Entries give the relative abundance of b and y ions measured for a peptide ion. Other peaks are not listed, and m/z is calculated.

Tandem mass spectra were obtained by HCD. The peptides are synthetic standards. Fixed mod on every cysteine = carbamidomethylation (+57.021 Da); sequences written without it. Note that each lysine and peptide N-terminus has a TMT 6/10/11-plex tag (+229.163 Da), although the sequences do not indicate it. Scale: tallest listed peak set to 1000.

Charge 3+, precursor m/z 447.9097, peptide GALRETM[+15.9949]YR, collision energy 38
175.119 = 690 "y(1)"
287.192 = 130 "b(1)"
293.636 = 10 "y(4)++"
314.211 = 440 "b(4)++"
338.182 = 310 "y(2)"
358.229 = 1000 "b(2)"
378.732 = 140 "b(5)++"
429.256 = 350 "b(6)++"
471.313 = 450 "b(3)"
485.218 = 50 "y(3)"
502.773 = 120 "b(7)++"
584.305 = 50 "b(8)++"
586.265 = 60 "y(4)"
715.308 = 40 "y(5)"

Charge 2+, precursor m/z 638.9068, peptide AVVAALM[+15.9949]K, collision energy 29
301.207 = 780 "b(1)"
376.276 = 380 "y(1)"
400.276 = 990 "b(2)"
499.344 = 1000 "b(3)"
523.311 = 340 "y(2)"
570.381 = 640 "b(4)"
636.395 = 340 "y(3)"
641.418 = 660 "b(5)"
707.432 = 410 "y(4)"
754.502 = 540 "b(6)"
778.469 = 690 "y(5)"
877.538 = 660 "y(6)"
901.538 = 190 "b(7)"
976.606 = 390 "y(7)"

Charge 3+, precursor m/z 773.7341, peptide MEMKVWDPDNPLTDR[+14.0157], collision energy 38
189.135 = 370 "y(1)"
304.162 = 20 "y(2)"
361.211 = 60 "b(1)"
405.209 = 20 "y(3)"
489.779 = 110 "b(4)++"
490.253 = 80 "b(2)"
518.293 = 10 "y(4)"
539.314 = 140 "b(5)++"
615.346 = 80 "y(5)"
621.294 = 30 "b(3)"
632.353 = 100 "b(6)++"
689.867 = 1000 "b(7)++"
729.389 = 260 "y(6)"
795.907 = 150 "b(9)++"
844.416 = 30 "y(7)"
852.928 = 110 "b(10)++"
901.455 = 10 "b(11)++"
915.474 = 20 "y(13)++"
941.469 = 520 "y(8)"
978.552 = 20 "b(4)"
979.996 = 20 "y(14)++"
1056.496 = 30 "y(9)"
1066.034 = 20 "b(14)++"
1077.620 = 10 "b(5)"
1242.575 = 30 "y(10)"
1341.643 = 20 "y(11)"
1378.726 = 20 "b(7)"

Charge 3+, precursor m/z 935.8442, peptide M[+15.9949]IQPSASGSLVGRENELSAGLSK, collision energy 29
376.276 = 267 "y(1)"
377.206 = 200 "b(1)"
463.308 = 200 "y(2)"
490.290 = 133 "b(2)"
618.348 = 267 "b(3)"
633.413 = 133 "y(4)"
704.450 = 133 "y(5)"
791.482 = 200 "y(6)"
923.515 = 67 "y(16)++"
967.031 = 67 "y(17)++"
1002.550 = 67 "y(18)++"
1046.066 = 67 "y(19)++"
1094.592 = 1000 "y(20)++"
1147.652 = 67 "y(9)"
1158.621 = 267 "y(21)++"
1215.163 = 267 "y(22)++"
1276.695 = 67 "y(10)"

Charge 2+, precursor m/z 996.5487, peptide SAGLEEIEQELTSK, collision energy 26
317.202 = 430 "b(1)"
376.276 = 740 "y(1)"
388.239 = 420 "b(2)"
445.261 = 180 "b(3)"
463.308 = 760 "y(2)"
558.345 = 600 "b(4)"
564.355 = 830 "y(3)"
677.440 = 830 "y(4)"
687.387 = 830 "b(5)"
806.482 = 530 "y(5)"
816.430 = 820 "b(6)"
929.514 = 980 "b(7)"
934.541 = 820 "y(6)"
1058.557 = 730 "b(8)"
1063.583 = 1000 "y(7)"
1176.667 = 590 "y(8)"
1186.615 = 410 "b(9)"
1305.710 = 690 "y(9)"
1315.658 = 640 "b(10)"
1428.742 = 480 "b(11)"
1434.753 = 500 "y(10)"
1529.790 = 350 "b(12)"
1547.837 = 100 "y(11)"
1604.858 = 280 "y(12)"
1616.822 = 140 "b(13)"
1675.895 = 190 "y(13)"

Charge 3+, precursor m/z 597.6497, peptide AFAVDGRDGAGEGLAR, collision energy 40
175.119 = 450 "y(1)"
246.156 = 50 "y(2)"
301.207 = 210 "b(1)"
359.240 = 20 "y(3)"
416.262 = 260 "y(4)"
448.276 = 230 "b(2)"
473.769 = 30 "b(7)++"
501.260 = 20 "y(10)++"
519.313 = 420 "b(3)"
529.771 = 1000 "y(11)++"
531.282 = 60 "b(8)++"
545.304 = 40 "y(5)"
559.793 = 10 "b(9)++"
587.284 = 30 "y(12)++"
602.326 = 200 "y(6)"
618.381 = 190 "b(4)"
623.823 = 70 "b(11)++"
636.818 = 20 "y(13)++"
672.337 = 50 "y(14)++"
673.363 = 90 "y(7)"
688.344 = 120 "b(12)++"
716.855 = 260 "b(13)++"
730.384 = 360 "y(8)"
733.408 = 470 "b(5)"
745.871 = 60 "y(15)++"
773.397 = 80 "b(14)++"
790.430 = 40 "b(6)"
808.915 = 60 "b(15)++"
845.411 = 230 "y(9)"
1432.702 = 20 "b(13)"

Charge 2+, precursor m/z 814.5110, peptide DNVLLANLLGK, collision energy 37
345.197 = 430 "b(1)"
376.276 = 310 "y(1)"
433.297 = 890 "y(2)"
459.240 = 600 "b(2)"
546.381 = 500 "y(3)"
558.308 = 890 "b(3)"
659.465 = 240 "y(4)"
671.393 = 1000 "b(4)"
773.508 = 410 "y(5)"
784.477 = 700 "b(5)"
844.545 = 610 "y(6)"
855.514 = 410 "b(6)"
957.629 = 390 "y(7)"
969.557 = 380 "b(7)"
1070.714 = 280 "y(8)"
1082.641 = 250 "b(8)"
1169.782 = 60 "y(9)"
1195.725 = 130 "b(9)"
1252.746 = 30 "b(10)"
1283.825 = 70 "y(10)"

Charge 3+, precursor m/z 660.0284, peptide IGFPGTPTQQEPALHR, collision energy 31
175.119 = 350 "y(1)"
297.180 = 140 "y(5)++"
312.178 = 130 "y(2)"
343.254 = 90 "b(1)"
400.276 = 90 "b(2)"
425.262 = 90 "y(3)"
489.759 = 30 "y(8)++"
496.299 = 50 "y(4)"
540.283 = 40 "y(9)++"
547.344 = 690 "b(3)"
588.810 = 300 "y(10)++"
593.352 = 1000 "y(5)"
701.418 = 320 "b(5)"
716.371 = 30 "y(13)++"
722.394 = 300 "y(6)"
802.466 = 780 "b(6)"
850.453 = 250 "y(7)"
978.512 = 120 "y(8)"
1000.567 = 50 "b(8)"
1079.559 = 80 "y(9)"
1128.625 = 50 "b(9)"
1176.612 = 90 "y(10)"

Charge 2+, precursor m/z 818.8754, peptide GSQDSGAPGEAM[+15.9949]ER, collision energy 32
175.119 = 333 "y(1)"
287.192 = 83 "b(1)"
374.224 = 83 "b(2)"
502.282 = 83 "b(3)"
522.234 = 250 "y(4)"
617.309 = 1000 "b(4)"
704.341 = 83 "b(5)"
761.363 = 167 "b(6)"
805.351 = 250 "y(7)"
832.400 = 833 "b(7)"
1020.441 = 500 "y(10)"
1115.517 = 333 "b(10)"
1186.554 = 167 "b(11)"
1462.632 = 83 "b(13)"

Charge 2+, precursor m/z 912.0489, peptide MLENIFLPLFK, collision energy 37
361.211 = 360 "b(1)"
376.276 = 430 "y(1)"
474.295 = 210 "b(2)"
523.344 = 290 "y(2)"
603.337 = 300 "b(3)"
636.428 = 40 "y(3)"
717.380 = 540 "b(4)"
733.481 = 1000 "y(4)"
830.464 = 430 "b(5)"
846.565 = 180 "y(5)"
977.533 = 530 "b(6)"
993.633 = 180 "y(6)"
1090.617 = 340 "b(7)"
1106.718 = 50 "y(7)"
1187.670 = 20 "b(8)"
1220.760 = 50 "y(8)"
1300.754 = 30 "b(9)"
1349.803 = 40 "y(9)"
1447.822 = 20 "b(10)"
1462.887 = 20 "y(10)"

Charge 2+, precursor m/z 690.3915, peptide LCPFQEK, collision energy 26
343.254 = 830 "b(1)"
376.276 = 420 "y(1)"
439.253 = 30 "y(5)++"
503.285 = 970 "b(2)"
505.318 = 170 "y(2)"
519.268 = 350 "y(6)++"
633.377 = 150 "y(3)"
747.406 = 100 "b(4)"
875.465 = 140 "b(5)"
877.498 = 1000 "y(5)"
1004.507 = 290 "b(6)"
1037.529 = 750 "y(6)"

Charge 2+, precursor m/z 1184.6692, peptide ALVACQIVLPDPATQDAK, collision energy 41
301.207 = 710 "b(1)"
376.276 = 280 "y(1)"
414.291 = 1000 "b(2)"
447.313 = 740 "y(2)"
513.360 = 730 "b(3)"
562.340 = 160 "y(3)"
584.397 = 460 "b(4)"
690.398 = 100 "y(4)"
744.428 = 320 "b(5)"
791.446 = 160 "y(5)"
862.483 = 30 "y(6)"
872.486 = 600 "b(6)"
959.536 = 580 "y(7)"
985.570 = 300 "b(7)"
1084.639 = 160 "b(8)"
1171.616 = 120 "y(9)"
1197.723 = 30 "b(9)"

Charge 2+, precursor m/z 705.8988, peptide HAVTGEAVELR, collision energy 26
175.119 = 500 "y(1)"
288.203 = 1000 "y(2)"
367.229 = 560 "b(1)"
438.266 = 290 "b(2)"
448.245 = 140 "b(7)++"
497.780 = 60 "b(8)++"
537.335 = 290 "b(3)"
562.301 = 190 "b(9)++"
587.351 = 210 "y(5)"
618.843 = 50 "b(10)++"
638.382 = 140 "b(4)"
716.394 = 40 "y(6)"
773.415 = 150 "y(7)"
824.446 = 280 "b(6)"
874.463 = 340 "y(8)"
895.484 = 80 "b(7)"
973.531 = 290 "y(9)"
994.552 = 140 "b(8)"
1044.568 = 690 "y(10)"
1123.594 = 810 "b(9)"
1236.679 = 240 "b(10)"

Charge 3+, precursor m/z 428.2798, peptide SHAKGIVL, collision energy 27
132.102 = 83 "y(1)"
227.634 = 119 "b(2)++"
231.170 = 191 "y(2)"
263.153 = 71 "b(3)++"
317.202 = 12 "b(1)"
441.782 = 202 "b(4)++"
454.261 = 107 "b(2)"
470.292 = 441 "b(5)++"
483.819 = 36 "y(7)++"
526.834 = 1000 "b(6)++"
576.369 = 250 "b(7)++"
758.534 = 24 "y(5)"